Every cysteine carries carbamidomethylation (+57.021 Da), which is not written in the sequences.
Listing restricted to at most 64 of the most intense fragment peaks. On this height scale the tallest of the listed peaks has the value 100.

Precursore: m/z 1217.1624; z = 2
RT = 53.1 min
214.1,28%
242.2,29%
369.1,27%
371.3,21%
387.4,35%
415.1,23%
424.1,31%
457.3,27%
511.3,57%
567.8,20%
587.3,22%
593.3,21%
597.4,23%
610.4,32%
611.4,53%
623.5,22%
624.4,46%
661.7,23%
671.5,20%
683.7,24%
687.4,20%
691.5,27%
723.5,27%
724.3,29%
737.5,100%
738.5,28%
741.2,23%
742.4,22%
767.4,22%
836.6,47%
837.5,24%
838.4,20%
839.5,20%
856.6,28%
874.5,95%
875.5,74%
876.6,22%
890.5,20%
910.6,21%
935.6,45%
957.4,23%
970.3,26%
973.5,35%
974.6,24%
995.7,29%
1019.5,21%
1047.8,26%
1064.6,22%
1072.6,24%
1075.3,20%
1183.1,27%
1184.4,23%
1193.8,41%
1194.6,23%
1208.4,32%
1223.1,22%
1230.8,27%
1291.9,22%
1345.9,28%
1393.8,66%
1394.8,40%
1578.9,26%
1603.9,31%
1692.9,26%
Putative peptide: QILGTDLDALSLEEVVLLSYNK (very high)
Mods: none; Elemental formula: C109H181N25O37; Monoisotopic mass: 2432.3050 Da; Precursor error: +2.1 ppm; Share of listed intensity explained: 45%; Bonds covered: 12 of 21; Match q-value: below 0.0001; Precursor neutral mass: 2432.310 Da
Fragment matches:
  214.1 a2
  242.2 b2
  424.1 y3
  511.3 y4
  610.4 b6-H2O
  611.4 b6-NH3
  624.4 y5
  723.5 b7-H2O
  724.3 b7-NH3
  737.5 y6
  738.5 y6 iso1
  836.6 y7
  837.5 y7 iso1
  839.5 b8-NH3
  856.6 b8
  910.6 b9-NH3
  935.6 y8
  1064.6 y9
  1193.8 y10
  1194.6 y10 iso1
  1208.4 p-H2O^2
  1393.8 y12
  1394.8 y12 iso1
  1692.9 y15

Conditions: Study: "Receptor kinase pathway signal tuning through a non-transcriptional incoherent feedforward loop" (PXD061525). Sample organism: Arabidopsis thaliana. The study asks how CLE45 peptide signalling through the receptor kinase BAM3 regulates its downstream effector MAKR5 in Arabidopsis vascular development. MAKR5-GFP was immunoprecipitated from wild-type or bam3-2 backgrounds after mock or CLE45 treatment in three experiments (roots, seedlings, VISUAL-assay cotyledons). Interactors and MAKR5 phosphorylation were analysed by LC-MS/MS. Experimental condition: treatment: CLE45 peptide; material: roots; dose: 20 nM; time: 3 h treatment; extract: anti-GFP immunoprecipitate, gel lane 15-250 kDa. The proteins underwent trypsin digestion. The data come from Orbitrap Fusion. Fragment masses are of low resolution, good to about 0.5 m/z.